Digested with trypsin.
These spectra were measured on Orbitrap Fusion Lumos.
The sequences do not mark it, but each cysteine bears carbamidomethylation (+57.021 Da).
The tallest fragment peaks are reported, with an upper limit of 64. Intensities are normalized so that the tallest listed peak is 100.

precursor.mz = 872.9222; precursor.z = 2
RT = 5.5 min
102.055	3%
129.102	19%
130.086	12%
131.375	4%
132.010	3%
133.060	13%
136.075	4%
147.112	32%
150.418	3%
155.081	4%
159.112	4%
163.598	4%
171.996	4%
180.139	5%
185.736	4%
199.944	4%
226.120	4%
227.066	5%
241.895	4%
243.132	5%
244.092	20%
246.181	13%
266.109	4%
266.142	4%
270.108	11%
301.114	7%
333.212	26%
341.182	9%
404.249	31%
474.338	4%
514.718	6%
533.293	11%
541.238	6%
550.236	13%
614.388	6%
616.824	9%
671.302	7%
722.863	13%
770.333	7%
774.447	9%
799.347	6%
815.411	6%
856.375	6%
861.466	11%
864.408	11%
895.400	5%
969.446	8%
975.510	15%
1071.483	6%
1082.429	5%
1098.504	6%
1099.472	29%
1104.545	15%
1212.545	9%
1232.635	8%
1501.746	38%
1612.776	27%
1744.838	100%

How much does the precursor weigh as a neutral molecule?
1743.830 Da, calculated as (m/z − 1.00728) × 2.

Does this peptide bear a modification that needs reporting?
Negative.

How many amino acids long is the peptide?
The peptide is 17 residues long.

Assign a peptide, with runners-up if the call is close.
  DQGPDKENSGAIEASVK - very strong

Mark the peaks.
imm(E) = 102.06; y1-H2O = 129.10; y1-NH3 = 130.09; y1 = 147.11; internal GP = 155.08; b2-NH3 = 227.07; internal IE = 243.13; b2 = 244.09; y2 = 246.18; internal GPD = 270.11; b3 = 301.11; y3 = 333.21; internal PDK = 341.18; y4 = 404.25; b10 2+ = 514.72; y5 = 533.29; b11-H2O 2+ = 541.24; b11 2+ = 550.24; y12 2+ = 616.82; b13 2+ = 671.30; y14 2+ = 722.86; b7 = 770.33; y16 2+ = 815.41; y9 = 861.47; p-NH3 2+ = 864.41; y10 = 975.51; b11-NH3 = 1082.43; b11 = 1099.47; y11 = 1104.55; b12 = 1212.55; y12 = 1232.64; y15 = 1501.75; y16-NH3 = 1612.78; p = 1744.84

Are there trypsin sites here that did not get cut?
1, on the C-terminal side of K6.